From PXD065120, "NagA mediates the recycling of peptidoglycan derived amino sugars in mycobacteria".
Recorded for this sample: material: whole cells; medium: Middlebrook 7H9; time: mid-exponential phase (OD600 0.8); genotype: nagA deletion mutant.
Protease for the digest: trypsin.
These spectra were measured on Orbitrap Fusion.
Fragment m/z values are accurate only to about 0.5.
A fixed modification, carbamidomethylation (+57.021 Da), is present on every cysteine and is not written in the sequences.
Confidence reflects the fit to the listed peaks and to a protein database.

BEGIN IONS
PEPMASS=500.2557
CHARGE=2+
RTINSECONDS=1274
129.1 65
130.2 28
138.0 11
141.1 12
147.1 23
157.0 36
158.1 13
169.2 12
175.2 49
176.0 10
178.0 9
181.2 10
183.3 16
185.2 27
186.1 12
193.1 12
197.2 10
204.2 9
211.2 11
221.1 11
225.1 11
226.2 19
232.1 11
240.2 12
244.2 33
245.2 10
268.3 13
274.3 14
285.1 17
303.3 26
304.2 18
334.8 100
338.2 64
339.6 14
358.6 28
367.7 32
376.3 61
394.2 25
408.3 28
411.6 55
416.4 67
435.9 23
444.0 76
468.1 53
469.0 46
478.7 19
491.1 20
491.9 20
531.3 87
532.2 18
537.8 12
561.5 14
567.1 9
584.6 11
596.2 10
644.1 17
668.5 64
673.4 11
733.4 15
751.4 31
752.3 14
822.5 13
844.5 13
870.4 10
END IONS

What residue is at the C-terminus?
The residue is arginine (R).

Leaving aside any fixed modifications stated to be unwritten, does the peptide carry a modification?
Reportable modification: yes; oxidation on M3.

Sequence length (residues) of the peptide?
The peptide is 9 residues long.

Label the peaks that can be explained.
a2 or y1-H2O = 157.0 | y1 = 175.2 | b2 = 185.2 | y2 = 232.1 | y3 = 303.3 | y6 2+ = 334.8 | y7 2+ = 408.3 | y4 = 416.4 | y8 2+ = 444.0 | y5 = 531.3 | y5 M+1 = 532.2 | y6 = 668.5

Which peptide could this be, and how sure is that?
LAM(+15.99)HDLAGR
Assignment confidence: firm, 99%